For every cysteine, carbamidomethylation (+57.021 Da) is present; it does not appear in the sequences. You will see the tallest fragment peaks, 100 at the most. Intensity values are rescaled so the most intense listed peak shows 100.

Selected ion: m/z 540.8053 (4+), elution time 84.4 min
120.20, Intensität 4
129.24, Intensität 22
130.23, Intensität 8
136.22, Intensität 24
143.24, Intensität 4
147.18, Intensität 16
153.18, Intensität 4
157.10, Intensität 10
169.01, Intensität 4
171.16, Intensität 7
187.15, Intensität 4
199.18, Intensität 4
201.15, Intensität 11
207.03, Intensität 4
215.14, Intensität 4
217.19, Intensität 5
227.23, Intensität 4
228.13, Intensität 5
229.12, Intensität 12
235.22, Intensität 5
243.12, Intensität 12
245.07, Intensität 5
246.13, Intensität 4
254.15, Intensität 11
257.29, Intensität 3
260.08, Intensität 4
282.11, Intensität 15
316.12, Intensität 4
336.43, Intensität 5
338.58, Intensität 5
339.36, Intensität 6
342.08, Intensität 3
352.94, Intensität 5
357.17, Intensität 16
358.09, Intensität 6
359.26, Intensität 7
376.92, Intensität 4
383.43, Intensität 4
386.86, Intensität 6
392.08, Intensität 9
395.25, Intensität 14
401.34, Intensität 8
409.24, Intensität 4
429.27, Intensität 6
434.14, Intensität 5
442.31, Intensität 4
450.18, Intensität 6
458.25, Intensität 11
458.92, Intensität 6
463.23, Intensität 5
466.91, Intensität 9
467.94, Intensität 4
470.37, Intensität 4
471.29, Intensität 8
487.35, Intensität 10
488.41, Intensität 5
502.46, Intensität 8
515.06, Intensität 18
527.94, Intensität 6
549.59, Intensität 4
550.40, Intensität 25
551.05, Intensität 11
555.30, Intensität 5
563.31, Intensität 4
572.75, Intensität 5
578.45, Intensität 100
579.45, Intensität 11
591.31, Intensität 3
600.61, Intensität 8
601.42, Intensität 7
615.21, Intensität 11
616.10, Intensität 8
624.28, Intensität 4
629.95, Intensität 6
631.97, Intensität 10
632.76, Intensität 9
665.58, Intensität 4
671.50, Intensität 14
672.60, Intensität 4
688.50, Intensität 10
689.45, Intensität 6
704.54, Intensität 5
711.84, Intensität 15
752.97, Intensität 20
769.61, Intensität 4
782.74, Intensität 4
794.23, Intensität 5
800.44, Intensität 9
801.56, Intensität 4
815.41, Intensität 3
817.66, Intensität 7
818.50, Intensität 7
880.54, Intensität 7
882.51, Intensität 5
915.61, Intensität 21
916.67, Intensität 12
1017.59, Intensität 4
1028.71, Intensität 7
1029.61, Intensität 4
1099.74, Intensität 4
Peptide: EGLEPMKLYAIDEAIKLVK
ID confidence: firm, 99%
Modified residues: none; Chemical formula: C99H166N22O29S; Theoretical neutral mass: 2159.1912 Da; Precursor mass error: +0.4 ppm; Bond coverage: 13 of 18; Protein: Large ribosomal subunit protein uL1 (rplA, A9W8M1); Protein positions: 13-31; Observed mass: 2159.192 Da
Interpreted peaks:
129.24 → y1-H2O
136.22 → immonium Y
147.18 → y1
187.15 → b2
229.12 → y2-NH3
282.11 → b3-H2O
359.26 → y3
429.27 → b4
458.25 → y8++
487.35 → y4
515.06 → y9++
550.40 → y10++
578.45 → y15+++
600.61 → y5
631.97 → y11++
671.50 → y6
672.60 → y6 iso1
688.50 → y12++
800.44 → y7
801.56 → y7 iso1
880.54 → b8-H2O
915.61 → y8
916.67 → y8 iso1
1028.71 → y9
1029.61 → y9 iso1
1099.74 → y10

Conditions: The biological source of the sample is Methylorubrum extorquens PA1. Experimental condition: strain: PA1; material: bacterial cells. Proteins were digested with trypsin. Note that the data were acquired on Orbitrap Fusion with HCD fragmentation. Fragments were measured at unit resolution, so match them within 0.5 m/z.